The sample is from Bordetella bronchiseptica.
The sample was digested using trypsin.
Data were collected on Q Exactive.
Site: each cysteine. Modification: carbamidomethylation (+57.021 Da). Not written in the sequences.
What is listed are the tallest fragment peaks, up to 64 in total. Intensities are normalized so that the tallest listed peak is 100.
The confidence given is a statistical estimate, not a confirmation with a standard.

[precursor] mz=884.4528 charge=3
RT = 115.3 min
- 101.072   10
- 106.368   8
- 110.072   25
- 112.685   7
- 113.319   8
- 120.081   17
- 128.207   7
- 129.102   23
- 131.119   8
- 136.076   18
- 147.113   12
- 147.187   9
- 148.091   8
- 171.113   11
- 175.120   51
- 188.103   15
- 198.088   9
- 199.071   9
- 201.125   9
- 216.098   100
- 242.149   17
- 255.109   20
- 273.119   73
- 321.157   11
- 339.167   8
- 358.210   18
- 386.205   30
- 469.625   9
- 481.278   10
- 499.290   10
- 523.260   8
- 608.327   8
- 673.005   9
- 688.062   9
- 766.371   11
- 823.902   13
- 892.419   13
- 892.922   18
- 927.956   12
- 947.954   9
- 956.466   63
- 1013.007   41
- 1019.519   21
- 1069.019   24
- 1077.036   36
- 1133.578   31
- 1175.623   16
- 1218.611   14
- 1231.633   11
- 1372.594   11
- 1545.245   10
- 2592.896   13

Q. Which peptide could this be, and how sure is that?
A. NTGLLQLGAHNQNDRPTANAGAVYR (0.99)

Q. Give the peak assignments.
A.
mz,ion
101.072,imm. Q
110.072,imm. H
136.076,imm. Y
171.113,int. GL
175.120,y1
188.103,a2
198.088,b2-H2O
199.071,b2-NH3
216.098,b2
242.149,int. LQ
255.109,b3-H2O
273.119,b3
321.157,y2-NH3
358.210,a4
386.205,b4
481.278,b5-H2O
499.290,b5
823.902,y15++
927.956,y17++
947.954,y18-NH3++
956.466,y18++
1013.007,y19++
1019.519,y10
1077.036,y20++
1133.578,y21++
1175.623,y11

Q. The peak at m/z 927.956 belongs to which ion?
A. Peak at m/z 927.956, assigned y17++: the last 17 residues (AHNQNDRPTANAGAVYR), charge 2+.

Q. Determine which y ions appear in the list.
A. y1, y10, y11, y15, y17, y18, y19, y20 and y21.

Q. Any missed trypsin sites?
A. Missed cleavages: none.